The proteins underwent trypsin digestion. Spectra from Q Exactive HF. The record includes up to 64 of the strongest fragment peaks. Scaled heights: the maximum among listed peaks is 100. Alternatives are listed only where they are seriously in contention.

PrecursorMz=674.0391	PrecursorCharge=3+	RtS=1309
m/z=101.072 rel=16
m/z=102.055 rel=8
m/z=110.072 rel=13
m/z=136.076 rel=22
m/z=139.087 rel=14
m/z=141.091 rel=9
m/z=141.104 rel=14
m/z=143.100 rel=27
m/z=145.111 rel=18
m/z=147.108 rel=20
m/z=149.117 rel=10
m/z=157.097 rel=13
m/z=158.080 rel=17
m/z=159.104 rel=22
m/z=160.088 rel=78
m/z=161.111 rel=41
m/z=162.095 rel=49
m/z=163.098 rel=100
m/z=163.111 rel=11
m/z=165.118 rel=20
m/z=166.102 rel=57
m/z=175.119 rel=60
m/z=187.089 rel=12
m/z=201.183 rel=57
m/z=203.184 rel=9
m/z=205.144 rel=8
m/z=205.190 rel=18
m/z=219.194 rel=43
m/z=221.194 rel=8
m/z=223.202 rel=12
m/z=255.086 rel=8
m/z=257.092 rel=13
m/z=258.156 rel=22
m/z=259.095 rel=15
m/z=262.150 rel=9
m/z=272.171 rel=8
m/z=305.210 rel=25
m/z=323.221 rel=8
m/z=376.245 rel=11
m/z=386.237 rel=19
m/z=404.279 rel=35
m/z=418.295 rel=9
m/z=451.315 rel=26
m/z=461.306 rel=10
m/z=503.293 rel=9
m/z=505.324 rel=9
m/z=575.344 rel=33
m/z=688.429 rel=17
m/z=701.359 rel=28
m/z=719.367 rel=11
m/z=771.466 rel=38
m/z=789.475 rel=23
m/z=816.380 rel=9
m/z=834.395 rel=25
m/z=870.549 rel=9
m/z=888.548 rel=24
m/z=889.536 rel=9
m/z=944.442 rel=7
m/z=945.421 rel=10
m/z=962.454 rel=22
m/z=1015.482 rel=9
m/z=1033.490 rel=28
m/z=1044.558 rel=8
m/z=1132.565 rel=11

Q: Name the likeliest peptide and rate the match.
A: (itraq8)-VGNLTVVAQDSENLTR
Match confidence: near certain

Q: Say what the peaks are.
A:
175.119 y1
771.466 b5-H2O
404.279 b1
575.344 b3
1033.490 y9
701.359 y6-H2O
834.395 y7
305.210 whole tag
888.548 b6
789.475 b5
962.454 y8
258.156 y2-H2O
688.429 b4
101.072 immonium Q
719.367 y6
1132.565 y10
945.421 y8-NH3
461.306 b2
503.293 y4
816.380 y7-H2O
1015.482 y9-H2O
102.055 immonium E
944.442 y8-H2O

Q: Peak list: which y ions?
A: y1, y4, y6, y7, y8, y9 and y10.